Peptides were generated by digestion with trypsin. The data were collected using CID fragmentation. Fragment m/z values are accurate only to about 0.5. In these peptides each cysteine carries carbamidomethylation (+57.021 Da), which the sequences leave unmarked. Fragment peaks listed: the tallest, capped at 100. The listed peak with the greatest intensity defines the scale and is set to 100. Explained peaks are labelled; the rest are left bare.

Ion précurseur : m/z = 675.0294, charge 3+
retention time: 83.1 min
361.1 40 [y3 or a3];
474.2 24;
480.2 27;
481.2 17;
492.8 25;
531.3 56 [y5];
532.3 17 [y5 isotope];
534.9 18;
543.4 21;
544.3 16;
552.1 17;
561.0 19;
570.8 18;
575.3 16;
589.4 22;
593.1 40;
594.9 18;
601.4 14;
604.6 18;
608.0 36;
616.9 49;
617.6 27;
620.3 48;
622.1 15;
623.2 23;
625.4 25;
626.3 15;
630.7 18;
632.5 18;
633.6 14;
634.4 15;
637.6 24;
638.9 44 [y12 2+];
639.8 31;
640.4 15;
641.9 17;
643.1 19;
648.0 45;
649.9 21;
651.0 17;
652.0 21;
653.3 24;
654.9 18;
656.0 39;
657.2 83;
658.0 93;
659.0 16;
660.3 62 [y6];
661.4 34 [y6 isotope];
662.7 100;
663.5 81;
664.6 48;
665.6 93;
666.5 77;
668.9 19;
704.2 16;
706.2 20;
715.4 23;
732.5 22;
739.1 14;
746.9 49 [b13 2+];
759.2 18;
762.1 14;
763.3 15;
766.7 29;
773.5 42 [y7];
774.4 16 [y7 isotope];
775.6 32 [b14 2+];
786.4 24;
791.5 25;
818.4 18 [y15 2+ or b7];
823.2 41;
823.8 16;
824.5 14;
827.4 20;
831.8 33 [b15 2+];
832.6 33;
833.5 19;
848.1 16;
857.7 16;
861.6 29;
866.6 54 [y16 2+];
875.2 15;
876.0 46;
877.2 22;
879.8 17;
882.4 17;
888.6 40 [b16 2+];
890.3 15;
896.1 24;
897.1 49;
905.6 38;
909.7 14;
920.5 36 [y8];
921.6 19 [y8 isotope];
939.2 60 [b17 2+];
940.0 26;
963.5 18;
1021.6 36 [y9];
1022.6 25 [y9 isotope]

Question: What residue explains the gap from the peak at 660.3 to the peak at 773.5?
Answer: Here the gap is 113.2, a match for leucine or isoleucine (L/I) with its residue mass of 113.1.

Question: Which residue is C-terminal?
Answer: Residue: lysine (K).

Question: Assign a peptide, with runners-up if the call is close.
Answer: QYPDKDAAITFLEGIITK
Assignment confidence: 0.99

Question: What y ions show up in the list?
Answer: y5, y6, y7, y8, y9, y12 and y16.

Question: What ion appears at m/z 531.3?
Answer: Assignment for m/z 531.3: y5, i.e. the last 5 residues (GIITK), charge 1+.

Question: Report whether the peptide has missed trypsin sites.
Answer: 1, after K5.